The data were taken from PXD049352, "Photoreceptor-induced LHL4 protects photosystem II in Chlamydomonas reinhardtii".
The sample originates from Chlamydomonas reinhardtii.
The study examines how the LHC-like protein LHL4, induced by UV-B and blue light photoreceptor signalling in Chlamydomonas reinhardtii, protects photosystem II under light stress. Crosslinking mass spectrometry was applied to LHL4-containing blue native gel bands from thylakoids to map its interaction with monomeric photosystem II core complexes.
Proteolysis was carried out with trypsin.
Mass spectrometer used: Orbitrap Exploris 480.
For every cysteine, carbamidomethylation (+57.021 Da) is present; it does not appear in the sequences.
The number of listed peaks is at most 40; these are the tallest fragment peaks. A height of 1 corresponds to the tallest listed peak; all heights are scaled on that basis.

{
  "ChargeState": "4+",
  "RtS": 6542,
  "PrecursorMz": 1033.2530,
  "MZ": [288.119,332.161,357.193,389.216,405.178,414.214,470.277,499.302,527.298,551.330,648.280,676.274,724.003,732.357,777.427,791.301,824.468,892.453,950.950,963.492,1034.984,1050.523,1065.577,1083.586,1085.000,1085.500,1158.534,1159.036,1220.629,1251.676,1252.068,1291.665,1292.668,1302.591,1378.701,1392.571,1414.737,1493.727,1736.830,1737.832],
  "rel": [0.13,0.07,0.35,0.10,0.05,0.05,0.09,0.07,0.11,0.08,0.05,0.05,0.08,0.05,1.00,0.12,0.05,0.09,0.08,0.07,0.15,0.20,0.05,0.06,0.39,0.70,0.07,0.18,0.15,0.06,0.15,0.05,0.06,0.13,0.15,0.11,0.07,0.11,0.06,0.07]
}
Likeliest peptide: GLWLGPLSGTTPAYLTGEFPGDYGWDSAGLSADPETFKR (99%)
PTMs: none | Formula: C190H273N45O59 | Bonds covered: 19 of 38 | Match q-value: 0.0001 | From protein: Chlorophyll a-b binding protein, chloroplastic (Lhcb3, Q9ZSJ4) | Precursor neutral mass: 4128.983 Da
Fragment matches: int(TGE) (288.119) | int(PAY) (332.161) | b3 (357.193) | y6^2 (389.216) | b4 (470.277) | a5 (499.302) | b5 (527.298) | y4 (551.330) | int(PGDYGW) (676.274) | y6 (777.427) | b8 (824.468) | y7 (892.453) | y8 (963.492) | y9 (1050.523) | b11-18 (1065.577) | b11 (1083.586) | y20^2 (1085.000) | y20^2 iso1 (1085.500) | y21^2 (1158.534) | y21^2 iso1 (1159.036) | y11 (1220.629) | b13 (1251.676) | y12 (1291.665) | y12 iso1 (1292.668) | y13 (1378.701) | b14 (1414.737) | y14 (1493.727) | y16 (1736.830) | y16 iso1 (1737.832)